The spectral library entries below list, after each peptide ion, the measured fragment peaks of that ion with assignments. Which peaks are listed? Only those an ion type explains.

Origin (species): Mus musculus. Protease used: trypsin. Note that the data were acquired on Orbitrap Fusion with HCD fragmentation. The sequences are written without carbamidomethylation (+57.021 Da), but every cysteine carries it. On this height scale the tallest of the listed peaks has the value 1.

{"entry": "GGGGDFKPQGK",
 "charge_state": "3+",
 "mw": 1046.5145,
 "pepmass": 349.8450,
 "masses": [101.071, 115.050, 120.081, 129.102, 130.086, 145.060, 147.112, 172.072, 173.055, 186.123, 198.124, 204.134, 215.125, 226.119, 226.154, 230.076, 276.172, 283.140, 287.096, 314.183, 315.165, 332.190, 352.710, 401.210, 410.221, 411.234, 412.225, 429.245, 438.731, 540.321, 557.341, 704.407],
 "heights": [0.02, 0.45, 0.43, 1.00, 0.10, 0.03, 0.07, 0.06, 0.07, 0.06, 0.05, 0.21, 0.04, 0.21, 0.02, 0.12, 0.11, 0.09, 0.02, 0.08, 0.13, 0.05, 0.10, 0.03, 0.05, 0.10, 0.02, 0.77, 0.03, 0.05, 0.16, 0.06],
 "label": ["imm(Q)", "b2+", "imm(F)", "y1-H2O+", "y1-NH3+", "int GD-CO", "y1+", "b3+", "int GD", "y2-H2O+", "int PQ-CO", "y2+", "y4++", "int PQ", "int KP", "int GGD", "int FK", "int PQG", "int GGGD", "y3-H2O+", "y3-NH3+", "y3+", "y6++", "y7-H2O++", "y7++", "y4-H2O+", "y4-NH3+", "y4+", "y8++", "y5-NH3+", "y5+", "y6+"]}
Probability correct: 0.99

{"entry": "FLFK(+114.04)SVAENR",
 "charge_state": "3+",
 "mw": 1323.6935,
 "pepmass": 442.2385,
 "masses": [120.081, 158.092, 173.092, 175.119, 201.087, 233.165, 261.160, 272.135, 289.162, 330.177, 390.214, 400.192, 401.179, 418.204, 459.241, 472.212, 477.245, 489.242, 503.297, 588.310, 650.365, 657.332, 658.322, 675.342, 737.396, 917.485],
 "heights": [1.00, 0.04, 0.03, 0.13, 0.04, 0.61, 0.20, 0.09, 0.26, 0.03, 0.06, 0.02, 0.03, 0.18, 0.06, 0.05, 0.04, 0.70, 0.04, 0.18, 0.02, 0.05, 0.04, 0.68, 0.02, 0.09],
 "label": ["imm(F)", "y1-NH3+", "int AE-CO", "y1+", "int AE", "a2+", "b2+", "y2-NH3+", "y2+", "int K(+114.04)S", "b3-H2O+", "y3-H2O+", "y3-NH3+", "y3+", "y7++", "y4-NH3+", "int FK(+114.04)S", "y4+", "int LFK(+114.04)", "y5+", "b4+", "y6-H2O+", "y6-NH3+", "y6+", "b5+", "y7+"]}
Probability correct: 0.99

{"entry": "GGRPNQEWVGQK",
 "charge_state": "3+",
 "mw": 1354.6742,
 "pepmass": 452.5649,
 "masses": [102.055, 129.102, 130.086, 147.113, 159.092, 186.087, 212.103, 241.627, 257.161, 258.145, 271.151, 275.171, 286.156, 300.661, 305.656, 315.166, 332.192, 431.261, 465.220, 482.246, 582.311, 593.275, 600.311, 610.306, 617.341, 711.354, 722.322, 728.371, 739.348, 746.384, 925.431],
 "heights": [0.11, 0.51, 0.20, 0.38, 0.70, 0.14, 0.10, 0.20, 0.12, 0.15, 0.42, 0.08, 0.08, 0.10, 0.11, 0.17, 1.00, 0.81, 0.09, 0.59, 0.27, 0.12, 0.09, 0.45, 0.71, 0.26, 0.22, 0.07, 0.55, 0.21, 0.09],
 "label": ["imm(E)", "y1-H2O+", "y1-NH3+", "y1+", "imm(W)", "int GQ", "int PN", "b5++", "y2-H2O+", "y2-NH3+", "b3+", "y2+", "int WV", "y5-NH3++", "b6++", "y3-NH3+", "y3+", "y4+", "b5-NH3+", "b5+", "a6+", "b6-NH3+", "y5-NH3+", "b6+", "y5+", "a7+", "b7-NH3+", "y6-H2O+", "b7+", "y6+", "b8+"]}
Probability correct: 0.99

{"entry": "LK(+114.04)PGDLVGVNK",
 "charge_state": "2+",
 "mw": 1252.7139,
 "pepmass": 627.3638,
 "masses": [129.102, 147.113, 157.097, 214.118, 243.145, 244.126, 261.155, 270.108, 271.140, 339.202, 356.229, 360.223, 383.192, 417.245, 449.754, 482.261, 516.315, 539.282, 570.821, 629.398, 744.421, 801.445, 880.488, 881.478, 898.499],
 "heights": [0.04, 0.02, 0.01, 0.02, 0.09, 0.01, 0.05, 0.05, 0.56, 0.03, 0.09, 0.01, 0.06, 0.13, 0.03, 0.06, 0.05, 0.05, 0.05, 0.05, 0.02, 0.04, 0.05, 0.06, 1.00],
 "label": ["y1-H2O+", "y1+", "int VG", "int VN", "y2-H2O+", "y2-NH3+", "y2+", "int PGD", "int GVN", "b2-NH3+", "b2+", "y3+", "int PGDL", "y4+", "y9++", "int PGDLV", "y5+", "int PGDLVG", "y10++", "y6+", "y7+", "y8+", "y9-H2O+", "y9-NH3+", "y9+"]}
Probability correct: 0.99